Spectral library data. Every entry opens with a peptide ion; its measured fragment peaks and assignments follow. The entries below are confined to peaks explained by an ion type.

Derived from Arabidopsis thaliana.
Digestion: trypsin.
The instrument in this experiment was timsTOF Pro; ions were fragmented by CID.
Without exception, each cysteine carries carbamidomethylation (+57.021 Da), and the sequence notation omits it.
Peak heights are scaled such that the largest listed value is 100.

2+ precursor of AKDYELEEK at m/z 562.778
276.1581(4) [y(2)]
405.2067(3) [y(3)]
408.1478(18) [int. DYE]
461.2116(6) [b(4)-NH3]
518.2813(11) [y(4)]
518.7574(8) [y(8)-NH3^2]
553.7744(6) [parent-H2O^2]
579.2874(4) [a(5)]
607.2858(8) [b(5)]
647.3315(18) [y(5)]
810.3997(37) [y(6)]
831.3990(5) [b(7)-H2O]
849.4216(7) [b(7)]
907.4118(7) [y(7)-H2O]
925.4247(53) [y(7)]
1053.5267(23) [y(8)]
1124.5664(100) [parent]
Certainty: very high, 99%

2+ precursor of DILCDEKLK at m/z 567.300
201.1259(4) [a(2)]
387.6978(9) [y(6)-H2O^2]
388.2949(25) [y(3)]
396.7025(6) [y(6)^2]
453.2466(45) [y(7)^2]
509.7933(31) [y(8)^2]
517.3465(11) [y(4)]
518.2007(7) [int. LCDE]
632.3696(58) [y(5)]
775.3745(5) [y(6)-NH3]
792.4072(91) [y(6)]
887.4635(7) [y(7)-H2O]
888.4693(9) [y(7)-NH3]
905.4894(100) [y(7)]
969.4875(8) [b(8)-H2O]
987.4971(8) [b(8)]
Certainty: very high, 99%